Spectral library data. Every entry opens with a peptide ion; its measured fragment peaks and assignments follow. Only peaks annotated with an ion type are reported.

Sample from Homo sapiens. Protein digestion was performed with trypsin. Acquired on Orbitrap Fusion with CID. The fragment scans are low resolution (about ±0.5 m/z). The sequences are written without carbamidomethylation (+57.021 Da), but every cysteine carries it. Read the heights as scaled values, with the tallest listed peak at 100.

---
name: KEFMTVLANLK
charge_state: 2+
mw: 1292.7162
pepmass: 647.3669
mz: [558.47, 638.09, 736.26, 758.44, 889.47, 1036.62, 1037.62, 1165.69, 1166.55]
intensity: [13, 100, 25, 14, 14, 21, 12, 35, 12]
assignment: ["y5", "p-H2O^2", "b6", "y7", "y8", "y9", "y9 13C", "y10", "y10 13C"]
Assignment confidence: 98%